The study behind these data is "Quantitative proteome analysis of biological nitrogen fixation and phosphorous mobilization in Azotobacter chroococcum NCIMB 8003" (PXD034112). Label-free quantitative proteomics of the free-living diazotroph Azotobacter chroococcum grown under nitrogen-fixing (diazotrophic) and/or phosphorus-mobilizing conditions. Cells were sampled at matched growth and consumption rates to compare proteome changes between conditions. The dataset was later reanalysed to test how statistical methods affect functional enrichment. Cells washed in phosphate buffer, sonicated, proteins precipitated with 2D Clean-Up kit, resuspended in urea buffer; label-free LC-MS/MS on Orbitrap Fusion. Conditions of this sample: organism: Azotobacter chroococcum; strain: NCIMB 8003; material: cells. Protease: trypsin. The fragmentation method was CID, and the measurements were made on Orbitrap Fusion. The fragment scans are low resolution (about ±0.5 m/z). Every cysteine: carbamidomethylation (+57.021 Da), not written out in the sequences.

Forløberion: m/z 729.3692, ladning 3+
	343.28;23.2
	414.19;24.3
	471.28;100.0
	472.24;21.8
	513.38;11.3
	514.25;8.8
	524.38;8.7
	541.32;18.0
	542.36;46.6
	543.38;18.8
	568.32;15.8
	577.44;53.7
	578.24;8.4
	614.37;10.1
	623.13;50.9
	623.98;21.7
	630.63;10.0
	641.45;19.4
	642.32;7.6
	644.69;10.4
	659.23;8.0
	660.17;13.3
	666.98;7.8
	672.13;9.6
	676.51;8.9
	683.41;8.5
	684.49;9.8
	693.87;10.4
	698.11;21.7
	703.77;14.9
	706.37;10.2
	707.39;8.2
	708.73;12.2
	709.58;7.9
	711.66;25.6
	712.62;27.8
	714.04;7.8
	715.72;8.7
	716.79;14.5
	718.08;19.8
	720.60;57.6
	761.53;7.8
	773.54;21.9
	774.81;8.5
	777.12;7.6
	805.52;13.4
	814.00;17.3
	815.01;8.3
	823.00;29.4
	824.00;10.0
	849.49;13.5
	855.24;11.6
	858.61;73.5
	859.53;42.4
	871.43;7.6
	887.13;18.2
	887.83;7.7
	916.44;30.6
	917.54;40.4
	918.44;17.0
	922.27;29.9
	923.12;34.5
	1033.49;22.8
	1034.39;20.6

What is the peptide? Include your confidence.
GLAYHDAAAYPGTGEAVAGAPAR 99%

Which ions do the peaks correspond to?
343.28 y3, 414.19 y4, 471.28 y5, 641.45 y7, 577.44 y13++, 659.23 y14++, 1033.49 b10, 773.54 b16++, 858.61 b18++, 887.13 b19++, 849.49 b18-H2O++, 524.38 y6-H2O or b5-H2O, 542.36 y6 or b5, 814.00 b17-H2O++ or y18-H2O++, 823.00 y18++ or b17++, 472.24 y5 M+1, 642.32 y7 M+1

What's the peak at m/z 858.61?
Ion: b18++. m/z: 858.61. Corresponds to the first 18 residues (GLAYHDAAAYPGTGEAVA), charge 2+.

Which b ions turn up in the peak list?
b10, b16, b18 and b19.